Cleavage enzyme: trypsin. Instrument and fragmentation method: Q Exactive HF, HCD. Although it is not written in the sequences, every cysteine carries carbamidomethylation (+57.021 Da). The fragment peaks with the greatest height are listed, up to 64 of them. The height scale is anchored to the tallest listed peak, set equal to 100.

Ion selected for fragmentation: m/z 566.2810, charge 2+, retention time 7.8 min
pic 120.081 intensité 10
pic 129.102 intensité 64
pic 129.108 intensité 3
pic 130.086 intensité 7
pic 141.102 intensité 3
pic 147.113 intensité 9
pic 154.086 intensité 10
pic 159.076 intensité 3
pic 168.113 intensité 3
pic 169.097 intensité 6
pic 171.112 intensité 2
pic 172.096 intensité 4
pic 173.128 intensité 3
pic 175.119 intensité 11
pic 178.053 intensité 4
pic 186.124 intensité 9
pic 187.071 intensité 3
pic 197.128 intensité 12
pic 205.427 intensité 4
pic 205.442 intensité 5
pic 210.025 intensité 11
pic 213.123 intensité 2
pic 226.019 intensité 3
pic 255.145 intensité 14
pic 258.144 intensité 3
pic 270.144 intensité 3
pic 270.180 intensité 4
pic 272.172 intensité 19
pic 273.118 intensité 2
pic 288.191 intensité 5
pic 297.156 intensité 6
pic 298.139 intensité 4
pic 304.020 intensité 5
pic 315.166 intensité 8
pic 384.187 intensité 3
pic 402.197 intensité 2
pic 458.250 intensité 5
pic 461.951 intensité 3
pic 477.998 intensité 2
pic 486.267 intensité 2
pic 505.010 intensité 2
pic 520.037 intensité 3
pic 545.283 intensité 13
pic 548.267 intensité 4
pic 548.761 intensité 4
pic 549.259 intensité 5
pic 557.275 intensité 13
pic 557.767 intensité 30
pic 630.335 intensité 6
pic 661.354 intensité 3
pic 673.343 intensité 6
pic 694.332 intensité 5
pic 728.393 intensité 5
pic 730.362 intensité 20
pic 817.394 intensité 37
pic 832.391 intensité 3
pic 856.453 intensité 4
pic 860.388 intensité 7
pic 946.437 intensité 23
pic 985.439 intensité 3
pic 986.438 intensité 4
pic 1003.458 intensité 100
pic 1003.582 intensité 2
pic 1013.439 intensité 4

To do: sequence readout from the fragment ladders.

For precursor m/z 566.2810 and charge 2+: neutral mass 1130.547 Da.

We read the y series from the C-terminus, starting from water plus a proton (19.018):
y1 175.119: +156.101 = R
y2 272.172: +97.053 = P
y3 458.250: +186.078 = W
y4 545.283: +87.033 = S
y5 673.343: +128.060 = Q
y6 730.362: +57.019 = G
y7 817.394: +87.032 = S
y8 946.437: +129.043 = E
y9 1003.458: +57.021 = G
Final y -> MH+: 128.10 = K

b series read N-terminus first; origin at a proton (1.007):
b2 186.124: +185.117 = a gap, perhaps G + K
b3 315.166: +129.042 = E
b4 402.197: +87.031 = S
b? 860.388: +458.191 = a gap that this step does not resolve
Mass difference, last b ion to MH+ minus H2O: 253.16 = a gap, perhaps P + R

We match the spectrum to KGESGQSWPR, calculated mass 1130.547 Da.

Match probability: 99%
Identified fragments: y1 at 175.119, y2 at 272.172, y3 at 458.250, y4 at 545.283, y5 at 673.343, y6 at 730.362, y7 at 817.394, y8 at 946.437, y9 at 1003.458, b2 at 186.124, b3 at 315.166, b4 at 402.197, b8 at 860.388, y2-NH3 at 255.145, y9-H2O at 985.439, y9-NH3 at 986.438, b2-H2O at 168.113, b2-NH3 at 169.097, b3-H2O at 297.156, b3-NH3 at 298.139, b4-H2O at 384.187, a8 at 832.391, prec-H2O^2 at 557.275, prec-NH3^2 at 557.767, internal GE-CO at 159.076, internal GE at 187.071, internal SGQ at 273.118